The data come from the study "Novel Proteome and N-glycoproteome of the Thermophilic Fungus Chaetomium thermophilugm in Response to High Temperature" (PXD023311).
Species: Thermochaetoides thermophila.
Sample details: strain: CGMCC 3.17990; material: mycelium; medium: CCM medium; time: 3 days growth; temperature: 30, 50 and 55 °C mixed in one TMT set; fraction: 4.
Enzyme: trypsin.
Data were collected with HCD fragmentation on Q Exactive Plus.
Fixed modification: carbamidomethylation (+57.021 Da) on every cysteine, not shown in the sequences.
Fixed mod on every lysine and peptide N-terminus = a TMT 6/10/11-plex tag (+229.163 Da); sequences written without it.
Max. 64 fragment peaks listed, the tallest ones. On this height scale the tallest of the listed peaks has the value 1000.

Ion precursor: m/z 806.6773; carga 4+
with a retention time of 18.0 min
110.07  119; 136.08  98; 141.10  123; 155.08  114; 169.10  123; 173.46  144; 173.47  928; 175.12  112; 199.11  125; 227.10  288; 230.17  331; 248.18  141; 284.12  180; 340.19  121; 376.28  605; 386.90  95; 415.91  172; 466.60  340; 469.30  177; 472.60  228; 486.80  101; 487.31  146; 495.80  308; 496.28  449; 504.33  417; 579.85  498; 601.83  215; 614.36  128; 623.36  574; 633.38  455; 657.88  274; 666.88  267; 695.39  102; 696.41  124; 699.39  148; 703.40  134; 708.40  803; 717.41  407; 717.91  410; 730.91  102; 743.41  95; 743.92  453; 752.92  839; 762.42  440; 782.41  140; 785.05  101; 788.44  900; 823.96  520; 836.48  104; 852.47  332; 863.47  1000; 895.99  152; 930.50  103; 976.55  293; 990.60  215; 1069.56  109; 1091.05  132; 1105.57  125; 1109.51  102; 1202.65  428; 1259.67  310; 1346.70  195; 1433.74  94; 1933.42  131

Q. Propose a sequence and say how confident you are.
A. KASASSPASSTAAAGSSSGPELTEEQK - 99%

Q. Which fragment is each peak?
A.
* 141.10 = int. PA-CO
* 155.08 = int. GP
* 169.10 = int. PA
* 199.11 = int. PE-CO
* 227.10 = int. PE
* 230.17 = intact tag
* 284.12 = int. GPE
* 340.19 = int. PEL
* 376.28 = y1
* 486.80 = b6-H2O++
* 487.31 = y2-NH3
* 495.80 = b6++
* 504.33 = y2
* 579.85 = b8++
* 601.83 = y8++
* 614.36 = b9-H2O++
* 623.36 = b9++
* 633.38 = y3
* 657.88 = b10-H2O++
* 666.88 = b10++
* 708.40 = b11-H2O++
* 717.41 = b11++
* 717.91 = b11++ isotope
* 743.92 = b12-H2O++
* 752.92 = b12++
* 762.42 = y4
* 788.44 = b13++
* 823.96 = b14++
* 852.47 = b15++
* 863.47 = y5
* 895.99 = b16++
* 930.50 = b17-H2O++
* 976.55 = y6
* 990.60 = b6
* 1202.65 = y8
* 1259.67 = y9
* 1346.70 = y10
* 1433.74 = y11

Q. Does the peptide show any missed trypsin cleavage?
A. Missed cleavages: 1; C-terminal to K1.

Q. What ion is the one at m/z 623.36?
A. The peak at m/z 623.36 is b9++: the first 9 residues (KASASSPAS), charge 2+.

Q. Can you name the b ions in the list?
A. b6, b8, b9, b10, b11, b12, b13, b14, b15 and b16.

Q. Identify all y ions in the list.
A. y1, y2, y3, y4, y5, y6, y8, y9, y10 and y11.